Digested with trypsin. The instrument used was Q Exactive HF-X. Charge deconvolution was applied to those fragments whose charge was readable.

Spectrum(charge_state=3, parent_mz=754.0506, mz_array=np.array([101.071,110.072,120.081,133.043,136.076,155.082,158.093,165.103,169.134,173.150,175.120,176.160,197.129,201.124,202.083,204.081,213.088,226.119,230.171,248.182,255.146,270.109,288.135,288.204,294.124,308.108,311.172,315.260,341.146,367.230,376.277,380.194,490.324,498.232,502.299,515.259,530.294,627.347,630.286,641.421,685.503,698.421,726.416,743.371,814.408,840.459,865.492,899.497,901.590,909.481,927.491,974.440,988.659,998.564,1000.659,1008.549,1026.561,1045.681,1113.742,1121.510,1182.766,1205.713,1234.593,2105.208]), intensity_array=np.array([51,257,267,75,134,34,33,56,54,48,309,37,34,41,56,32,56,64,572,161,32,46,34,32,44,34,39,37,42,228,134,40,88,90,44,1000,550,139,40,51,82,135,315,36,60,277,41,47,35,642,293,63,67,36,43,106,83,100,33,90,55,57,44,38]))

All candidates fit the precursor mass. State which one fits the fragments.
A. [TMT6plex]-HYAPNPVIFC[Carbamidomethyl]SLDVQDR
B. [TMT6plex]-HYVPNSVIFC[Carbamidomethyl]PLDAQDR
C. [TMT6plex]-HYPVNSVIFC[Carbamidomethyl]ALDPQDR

Option C, [TMT6plex]-HYPVNSVIFC[Carbamidomethyl]ALDPQDR.

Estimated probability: 99%
Fragment matches:
y1 175.120
y4 515.259
y5 630.286
y6 743.371
y7 814.408
y8 974.440
y9 1121.510
y10 1234.593
b1 367.230
b2 530.294
b3 627.347
b4 726.416
b5 840.459
b6 927.491
b7 1026.561
y1-NH3 158.093
y4-NH3 498.232
b6-H2O 909.481
b7-H2O 1008.549
a2 502.299
a4 698.421
a6 899.497
a7 998.564
int. PV-CO 169.134
int. PV 197.129
int. NS 202.083
int. DP 213.088
int. PQ 226.119
int. FC[Carbamidomethyl] 308.108
int. PVN 311.172
int. DPQ 341.146
immonium Q 101.071
immonium H 110.072
immonium F 120.081
immonium C(cam) 133.043
immonium Y 136.076
whole tag 230.171